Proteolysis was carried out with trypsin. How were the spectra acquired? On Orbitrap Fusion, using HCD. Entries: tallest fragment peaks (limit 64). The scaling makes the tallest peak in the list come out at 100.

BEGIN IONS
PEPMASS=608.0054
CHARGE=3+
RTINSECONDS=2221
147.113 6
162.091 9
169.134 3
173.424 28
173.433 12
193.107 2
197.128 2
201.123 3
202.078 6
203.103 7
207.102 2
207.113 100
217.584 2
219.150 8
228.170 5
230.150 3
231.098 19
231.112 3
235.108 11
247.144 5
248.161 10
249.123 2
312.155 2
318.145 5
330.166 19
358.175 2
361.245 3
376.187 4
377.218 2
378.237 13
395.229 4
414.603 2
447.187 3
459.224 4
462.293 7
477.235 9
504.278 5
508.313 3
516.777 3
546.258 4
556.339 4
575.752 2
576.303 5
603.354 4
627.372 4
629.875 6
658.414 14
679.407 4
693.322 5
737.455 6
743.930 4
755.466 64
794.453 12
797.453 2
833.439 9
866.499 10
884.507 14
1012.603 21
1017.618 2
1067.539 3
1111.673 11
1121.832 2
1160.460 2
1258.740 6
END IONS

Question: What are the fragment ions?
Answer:
* 147.113 = y1 +K
* 248.161 = y2 +T
* 361.245 = y3 +I
* 462.293 = y4 +T
* 658.414 = y6 +PV
* 755.466 = y7 +P
* 378.237 = y7 2+
* 884.507 = y8 +E
* 1012.603 = y9 +K
* 1111.673 = y10 +V
* 556.339 = y10 2+
* 1258.740 = y11 +F
* 629.875 = y11 2+
* 679.407 = y12 2+ +V
* 743.930 = y13 2+ +E
* 794.453 = y14 2+ +T
* 235.108 = b2 +SF
* 1067.539 = b9
* 230.150 = y2-H2O
* 737.455 = y7-H2O
* 866.499 = y8-H2O
* 318.145 = b3-H2O
* 447.187 = b4-H2O
* 546.258 = b5-H2O
* 693.322 = b6-H2O
* 207.113 = a2
* 169.134 = internal-PV-CO
* 197.128 = internal-PV
* 201.123 = internal-VT
* 203.103 = internal-TE-CO
* 219.150 = internal-VF-CO
* 228.170 = internal-VK
* 231.098 = internal-TE
* 231.112 = internal-FT-H2O
* 247.144 = internal-VF
* 249.123 = internal-FT
* 312.155 = internal-TEV-H2O
* 330.166 = internal-TEV
* 358.175 = internal-EVF-H2O
* 376.187 = internal-EVF
* 395.229 = internal-PPVT
* 477.235 = internal-FTEV
* 504.278 = internal-FVKE
* 508.313 = internal-PPVTI

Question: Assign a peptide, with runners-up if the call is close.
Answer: SFTEVFVKEPPVTITK
Probability: 99%
Could also be: none found